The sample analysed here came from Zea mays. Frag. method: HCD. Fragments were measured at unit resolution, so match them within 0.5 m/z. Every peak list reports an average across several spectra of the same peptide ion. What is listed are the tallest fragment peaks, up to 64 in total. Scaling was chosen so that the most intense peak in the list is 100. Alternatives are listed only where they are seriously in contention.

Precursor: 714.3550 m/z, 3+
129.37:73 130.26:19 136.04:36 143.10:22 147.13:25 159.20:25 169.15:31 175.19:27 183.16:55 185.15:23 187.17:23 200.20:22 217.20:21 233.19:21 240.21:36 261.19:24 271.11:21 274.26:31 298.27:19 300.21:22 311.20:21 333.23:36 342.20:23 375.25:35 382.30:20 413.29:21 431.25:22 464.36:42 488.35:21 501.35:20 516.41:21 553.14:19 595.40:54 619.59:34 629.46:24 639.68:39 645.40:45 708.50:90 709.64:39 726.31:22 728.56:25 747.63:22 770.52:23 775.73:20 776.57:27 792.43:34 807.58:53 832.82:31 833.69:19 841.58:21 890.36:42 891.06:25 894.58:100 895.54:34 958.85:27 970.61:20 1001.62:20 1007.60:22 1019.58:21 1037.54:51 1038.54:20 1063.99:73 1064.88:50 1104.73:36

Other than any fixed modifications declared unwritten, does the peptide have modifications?
None.

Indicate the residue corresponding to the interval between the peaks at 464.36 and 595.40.
The separation is 131.04, consistent with methionine (M) at residue mass 131.04.

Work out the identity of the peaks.
y1 = 147.13 | b2-H2O = 240.21 | y5++ = 298.27 | y3 = 333.23 | y4 = 464.36 | a4 = 488.35 | b4 = 516.41 | y10++ = 553.14 | y5 = 595.40 | b5 = 645.40 | y6 = 708.50 | y6 iso1 = 709.64 | b6 = 792.43 | y7 = 807.58 | y8 = 894.58 | y8 iso1 = 895.54 | b9 = 1037.54 | b9 iso1 = 1038.54 | y10 = 1104.73

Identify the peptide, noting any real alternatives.
KEEEEFSTGPLSVLMMSVK
Probability: 0.99

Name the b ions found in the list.
b4, b5, b6 and b9.